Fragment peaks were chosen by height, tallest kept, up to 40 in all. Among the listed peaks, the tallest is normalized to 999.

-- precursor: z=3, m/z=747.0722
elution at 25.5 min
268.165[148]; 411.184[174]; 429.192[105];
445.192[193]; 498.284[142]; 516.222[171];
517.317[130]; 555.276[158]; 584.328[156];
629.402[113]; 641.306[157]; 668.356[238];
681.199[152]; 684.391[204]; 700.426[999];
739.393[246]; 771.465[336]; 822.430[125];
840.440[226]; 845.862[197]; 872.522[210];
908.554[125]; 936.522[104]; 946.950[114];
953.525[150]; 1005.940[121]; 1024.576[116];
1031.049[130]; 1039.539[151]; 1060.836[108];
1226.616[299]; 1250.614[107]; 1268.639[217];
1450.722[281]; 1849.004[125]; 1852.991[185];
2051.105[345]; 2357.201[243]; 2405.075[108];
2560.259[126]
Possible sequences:
1) LESPQLATLAEDVTAALAKQGL, 0.99
Formula: C98H167N25O34; Backbone bonds with an ion: 12 of 21; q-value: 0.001; Protein match: Microtubule-associated protein 2 (Map2, P15146); Protein positions: 1840-1861; Species: Rattus norvegicus; Precursor neutral mass: 2238.195 Da
Peak labels: int(LAED) 429.192, int(EDVT) 445.192, b5 555.276, y6 629.402, b6 668.356, y7 700.426, b7 739.393, y8 771.465, b8-18 822.430, b8 840.440, y9 872.522, b9-17 936.522, b9 953.525, b10 1024.576, b12-18 1250.614, b12 1268.639, b14-18 1450.722, b20 2051.105

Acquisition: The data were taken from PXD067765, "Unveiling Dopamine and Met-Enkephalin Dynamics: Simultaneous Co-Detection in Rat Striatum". The sample was prepared from Rattus norvegicus. Recorded for this sample: material: striatal slice releasate; extract: C18 microbead capture. The spectra come from peptides that were not subjected to protease digestion. The spectra were recorded on timsTOF Pro 2.